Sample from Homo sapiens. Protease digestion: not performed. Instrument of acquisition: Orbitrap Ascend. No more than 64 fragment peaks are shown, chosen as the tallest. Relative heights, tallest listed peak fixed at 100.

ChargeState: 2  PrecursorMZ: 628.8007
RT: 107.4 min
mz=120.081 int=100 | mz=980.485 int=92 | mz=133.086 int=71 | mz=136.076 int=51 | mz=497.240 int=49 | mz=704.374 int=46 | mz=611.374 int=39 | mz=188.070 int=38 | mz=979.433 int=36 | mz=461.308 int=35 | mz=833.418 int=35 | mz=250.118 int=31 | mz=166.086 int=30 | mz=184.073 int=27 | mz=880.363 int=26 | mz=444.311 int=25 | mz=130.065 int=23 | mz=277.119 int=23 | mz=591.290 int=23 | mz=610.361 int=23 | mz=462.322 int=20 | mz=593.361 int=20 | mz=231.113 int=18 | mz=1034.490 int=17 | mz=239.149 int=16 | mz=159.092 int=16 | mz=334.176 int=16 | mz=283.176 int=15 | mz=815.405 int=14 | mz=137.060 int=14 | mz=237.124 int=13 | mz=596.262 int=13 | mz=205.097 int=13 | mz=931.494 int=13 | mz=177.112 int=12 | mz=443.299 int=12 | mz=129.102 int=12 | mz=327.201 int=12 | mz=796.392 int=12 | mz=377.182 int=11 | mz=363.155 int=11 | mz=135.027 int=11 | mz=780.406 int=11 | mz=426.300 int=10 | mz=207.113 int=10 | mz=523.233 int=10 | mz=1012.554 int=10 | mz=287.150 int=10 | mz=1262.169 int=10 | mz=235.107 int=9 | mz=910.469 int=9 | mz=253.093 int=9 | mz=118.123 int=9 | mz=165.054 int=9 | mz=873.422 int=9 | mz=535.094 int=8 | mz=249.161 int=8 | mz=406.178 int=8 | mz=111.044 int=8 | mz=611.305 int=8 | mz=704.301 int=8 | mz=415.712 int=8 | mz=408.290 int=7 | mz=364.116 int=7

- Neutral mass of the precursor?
  1255.587 Da. Working: subtract the proton mass 1.00728 from the m/z, then multiply by 2.

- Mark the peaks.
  {"y1 +W": 205.097, "y4 +RTE": 591.290, "y5 +I": 704.374, "y6 +E": 833.418, "y7 +F": 980.485, "b2 +EF": 277.119, "y6-H2O": 815.405, "b3-H2O": 406.178, "b8-H2O": 1034.490, "F immonium": 120.081, "W immonium": 159.092}

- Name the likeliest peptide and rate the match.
  EFFEIRTEW
P(correct): 99%
Close rivals: none found